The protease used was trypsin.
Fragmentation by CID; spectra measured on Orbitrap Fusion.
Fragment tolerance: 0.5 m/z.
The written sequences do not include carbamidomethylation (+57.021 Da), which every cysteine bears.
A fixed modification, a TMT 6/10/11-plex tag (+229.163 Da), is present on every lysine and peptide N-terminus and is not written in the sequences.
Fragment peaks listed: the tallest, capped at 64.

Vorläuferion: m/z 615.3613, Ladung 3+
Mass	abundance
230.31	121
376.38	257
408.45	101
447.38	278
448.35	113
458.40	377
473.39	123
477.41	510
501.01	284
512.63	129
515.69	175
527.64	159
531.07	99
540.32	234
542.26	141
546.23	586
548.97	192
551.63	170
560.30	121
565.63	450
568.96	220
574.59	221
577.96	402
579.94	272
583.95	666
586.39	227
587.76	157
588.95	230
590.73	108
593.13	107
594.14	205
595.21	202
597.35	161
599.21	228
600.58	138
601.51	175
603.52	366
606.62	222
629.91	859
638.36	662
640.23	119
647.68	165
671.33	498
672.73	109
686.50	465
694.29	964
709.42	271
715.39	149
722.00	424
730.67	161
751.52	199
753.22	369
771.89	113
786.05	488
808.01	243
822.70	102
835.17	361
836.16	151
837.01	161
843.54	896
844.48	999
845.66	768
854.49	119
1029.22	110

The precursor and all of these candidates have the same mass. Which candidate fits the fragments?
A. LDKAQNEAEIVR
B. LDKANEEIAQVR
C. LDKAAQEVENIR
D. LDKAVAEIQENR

LDKANEEIAQVR (B). Matched b and y ions per candidate: 9 for A, 17 for B, 10 for C and 9 for D.

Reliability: 0.99
Ions assigned: 408.45 (b3++), 458.40 (b2), 473.39 (y4), 501.01 (b5++), 515.69 (y9++), 565.63 (b6++), 586.39 (y5), 629.91 (b7++), 686.50 (b8++), 694.29 (y10++), 715.39 (y6), 722.00 (b9++), 751.52 (y11++), 786.05 (b10++), 844.48 (y7)